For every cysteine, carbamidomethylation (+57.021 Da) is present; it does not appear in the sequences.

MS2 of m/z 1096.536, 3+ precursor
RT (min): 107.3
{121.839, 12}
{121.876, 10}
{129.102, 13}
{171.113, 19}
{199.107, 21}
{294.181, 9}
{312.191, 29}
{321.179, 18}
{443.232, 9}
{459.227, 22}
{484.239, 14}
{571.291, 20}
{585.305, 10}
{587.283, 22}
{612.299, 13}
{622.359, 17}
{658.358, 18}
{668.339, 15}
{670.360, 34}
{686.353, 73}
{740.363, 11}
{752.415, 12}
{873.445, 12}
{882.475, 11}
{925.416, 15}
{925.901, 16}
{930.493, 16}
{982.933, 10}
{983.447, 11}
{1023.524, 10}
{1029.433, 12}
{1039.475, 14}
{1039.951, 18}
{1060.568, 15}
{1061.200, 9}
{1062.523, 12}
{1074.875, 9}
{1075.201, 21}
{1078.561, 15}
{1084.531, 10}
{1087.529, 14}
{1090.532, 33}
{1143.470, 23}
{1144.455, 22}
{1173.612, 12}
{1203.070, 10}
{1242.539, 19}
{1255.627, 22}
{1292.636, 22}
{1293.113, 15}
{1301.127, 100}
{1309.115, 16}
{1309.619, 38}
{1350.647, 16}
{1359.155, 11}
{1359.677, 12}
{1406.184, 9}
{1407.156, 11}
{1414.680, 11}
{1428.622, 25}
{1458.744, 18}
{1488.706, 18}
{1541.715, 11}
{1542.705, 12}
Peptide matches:
1) TPLM(+15.99)QVPVLVDLNGN(+0.98)HLWVNCEQQYSSK with an M+1 precursor (confidence 90%)
Mods: oxidation on M4 and deamidation on N15; Calculated monoisotopic mass: 3285.5798 Da; Matched intensity: 58%; Bonds covered: 19 of 27; Measured neutral mass: 3286.586 Da (M+1 peak); Order taken from the database: P7-V8, L9-D11, G14-H16, C21-E22, S26-K28
Assigned peaks:
{121.839, 12} ?
{121.876, 10} ?
{129.102, 13} y1-H2O
{171.113, 19} a2
{199.107, 21} b2
{294.181, 9} b3-H2O
{312.191, 29} b3
{321.179, 18} y3
{443.232, 9} ?
{459.227, 22} b4
{484.239, 14} y4
{571.291, 20} ?
{585.305, 10} PLM(+15.99)QV internal
{587.283, 22} b5
{612.299, 13} y5
{622.359, 17} b6-CH4SO
{658.358, 18} a6
{668.339, 15} b6-H2O
{670.360, 34} ?
{686.353, 73} b6
{740.363, 11} y6
{752.415, 12} ?
{873.445, 12} b16++
{882.475, 11} b8
{925.416, 15} ?
{925.901, 16} y15++
{930.493, 16} ?
{982.933, 10} y16++
{983.447, 11} ?
{1023.524, 10} ?
{1029.433, 12} y8
{1039.475, 14} y17++
{1039.951, 18} ?
{1060.568, 15} ?
{1061.200, 9} ?
{1062.523, 12} y27+++
{1074.875, 9} ?
{1075.201, 21} ?
{1078.561, 15} ?
{1084.531, 10} ?
{1087.529, 14} ?
{1090.532, 33} p-NH3+++
{1143.470, 23} y9
{1144.455, 22} ?
{1173.612, 12} ?
{1203.070, 10} y20++
{1242.539, 19} y10
{1255.627, 22} ?
{1292.636, 22} ?
{1293.113, 15} ?
{1301.127, 100} y22++
{1309.115, 16} ?
{1309.619, 38} ?
{1350.647, 16} y23++
{1359.155, 11} ?
{1359.677, 12} ?
{1406.184, 9} y24-NH3++
{1407.156, 11} ?
{1414.680, 11} y24++
{1428.622, 25} y11
{1458.744, 18} ?
{1488.706, 18} ?
{1541.715, 11} y12
{1542.705, 12} ?

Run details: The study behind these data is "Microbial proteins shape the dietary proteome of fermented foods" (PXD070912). The sample: material: tempeh; extract: SDS lysate, S-Trap tryptic peptides. Proteins were cut into peptides with trypsin. Spectra were recorded on Orbitrap Exploris 480 using HCD fragmentation.